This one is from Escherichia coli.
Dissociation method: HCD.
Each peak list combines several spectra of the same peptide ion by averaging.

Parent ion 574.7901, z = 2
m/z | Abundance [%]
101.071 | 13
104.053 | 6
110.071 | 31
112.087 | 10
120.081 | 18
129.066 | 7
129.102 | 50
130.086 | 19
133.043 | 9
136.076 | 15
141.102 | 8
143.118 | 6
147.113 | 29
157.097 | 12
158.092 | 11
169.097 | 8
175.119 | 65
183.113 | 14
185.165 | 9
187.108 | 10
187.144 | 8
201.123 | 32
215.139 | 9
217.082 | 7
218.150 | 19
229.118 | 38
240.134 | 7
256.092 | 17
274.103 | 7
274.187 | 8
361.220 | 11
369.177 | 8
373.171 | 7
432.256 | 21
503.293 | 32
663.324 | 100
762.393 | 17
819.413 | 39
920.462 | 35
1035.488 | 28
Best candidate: IDTGVC(+57.02)AASVR, probability 99%
PTMs: carbamidomethylation on C6; Share of listed intensity explained: 73%; Bond coverage: 10 of 10; From protein: Thiol peroxidase (tpx, P0A862); Protein's organism: Escherichia coli
Fragment matches:
175.119,y1
274.187,y2
361.220,y3
432.256,y4
503.293,y5
663.324,y6
762.393,y7
819.413,y8
920.462,y9
1035.488,y10
229.118,b2
158.092,y1-NH3
369.177,b4-H2O
201.123,a2
129.102,internal-GV-CO
157.097,internal-GV
169.097,internal-SV-H2O
187.108,internal-SV
217.082,internal-DT
256.092,internal-DTG-H2O
274.103,internal-DTG
373.171,internal-DTGV
112.087,Imm-R-NH3
133.043,Imm-C(cam)